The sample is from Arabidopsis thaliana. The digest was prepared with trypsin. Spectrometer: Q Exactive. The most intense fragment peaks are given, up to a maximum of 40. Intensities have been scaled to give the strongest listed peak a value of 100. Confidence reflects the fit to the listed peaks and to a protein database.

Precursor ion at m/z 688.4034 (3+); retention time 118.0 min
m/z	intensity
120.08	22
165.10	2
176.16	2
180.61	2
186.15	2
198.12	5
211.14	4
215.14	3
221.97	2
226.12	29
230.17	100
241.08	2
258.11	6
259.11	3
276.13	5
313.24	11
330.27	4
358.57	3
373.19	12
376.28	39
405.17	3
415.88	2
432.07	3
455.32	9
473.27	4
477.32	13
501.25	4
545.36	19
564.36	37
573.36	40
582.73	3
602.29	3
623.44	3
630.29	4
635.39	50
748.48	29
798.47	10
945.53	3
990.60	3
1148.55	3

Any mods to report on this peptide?
Yes, the peptide is modified: a TMT 6/10/11-plex tag on K3 and a TMT 6/10/11-plex tag on K14.

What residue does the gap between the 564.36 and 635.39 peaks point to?
The separation is 71.03, consistent with alanine (A) at residue mass 71.04.

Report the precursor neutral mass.
Applying (m/z − 1.00728) × 3 yields 2062.188 Da.

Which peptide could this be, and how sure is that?
TNK[TMT6plex]PQFQEIIASTK[TMT6plex]
Confidence in the match: 99%

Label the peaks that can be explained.
120.08 -> imm F, 198.12 -> internal PQ-28, 226.12 -> internal PQ, 230.17 -> tag ion, 258.11 -> internal QE, 276.13 -> internal QF, 373.19 -> internal PQF, 376.28 -> y1, 405.17 -> internal FQE, 455.32 -> internal K[TMT6plex]P, 473.27 -> b6^2, 477.32 -> y2, 501.25 -> internal PQFQ, 545.36 -> a3, 564.36 -> y3, 573.36 -> b3, 630.29 -> internal PQFQE, 635.39 -> y4, 748.48 -> y5, 798.47 -> b5, 945.53 -> b6, 990.60 -> y7